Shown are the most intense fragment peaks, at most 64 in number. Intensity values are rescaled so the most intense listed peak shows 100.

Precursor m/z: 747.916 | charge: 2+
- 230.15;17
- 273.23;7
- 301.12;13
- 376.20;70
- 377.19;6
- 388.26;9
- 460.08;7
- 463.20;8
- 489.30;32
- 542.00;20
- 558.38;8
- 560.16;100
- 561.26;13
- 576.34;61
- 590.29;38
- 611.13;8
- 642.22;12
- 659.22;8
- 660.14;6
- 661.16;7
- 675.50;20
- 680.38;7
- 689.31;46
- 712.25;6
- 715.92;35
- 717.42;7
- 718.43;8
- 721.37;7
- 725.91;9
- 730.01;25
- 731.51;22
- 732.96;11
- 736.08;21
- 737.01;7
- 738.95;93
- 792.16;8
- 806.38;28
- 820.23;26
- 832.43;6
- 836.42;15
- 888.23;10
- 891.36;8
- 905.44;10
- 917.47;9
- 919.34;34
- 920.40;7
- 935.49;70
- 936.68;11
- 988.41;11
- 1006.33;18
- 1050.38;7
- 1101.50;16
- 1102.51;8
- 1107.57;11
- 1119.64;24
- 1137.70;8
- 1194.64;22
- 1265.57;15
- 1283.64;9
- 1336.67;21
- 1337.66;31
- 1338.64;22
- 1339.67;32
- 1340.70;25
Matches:
#1 [TMT6plex]-ASGDEMVSLK[TMT6plex]	0.99
PTMs: a TMT 6/10/11-plex tag on the N-terminus and a TMT 6/10/11-plex tag on K10; Chemical formula: C58[13C]8H113N13[15N]2O21S; Monoisotopic mass: 1493.8165 Da; Bonds covered: 9 of 9; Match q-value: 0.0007; Source protein: Heat shock protein HSP 90-alpha (HSP90AA1, P07900); Protein positions: 469-478; Organism: Homo sapiens; Termini: one end was not made by the enzyme
Matched peaks: a1 at 273.23 | b1 at 301.12 | y1 at 376.20 | y1 iso1 at 377.19 | b2 at 388.26 | y2 at 489.30 | y3-H2O at 558.38 | b4 at 560.16 | b4 iso1 at 561.26 | y3 at 576.34 | a5 at 661.16 | y4 at 675.50 | b5 at 689.31 | p-H2O++ at 738.95 | y5 at 806.38 | b6 at 820.23 | a7 at 891.36 | y6-H2O at 917.47 | b7 at 919.34 | b7 iso1 at 920.40 | y6 at 935.49 | y6 iso1 at 936.68 | b8-H2O at 988.41 | b8 at 1006.33 | y7 at 1050.38 | b9-H2O at 1101.50 | b9-H2O iso1 at 1102.51 | y8 at 1107.57 | b9 at 1119.64 | y9 at 1194.64

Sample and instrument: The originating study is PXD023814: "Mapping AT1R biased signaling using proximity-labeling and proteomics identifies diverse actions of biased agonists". Taxonomy: Homo sapiens. The protease used was trypsin. MS2 fragmentation method: CID. Low-resolution MS/MS; allow 0.5 m/z on fragment masses.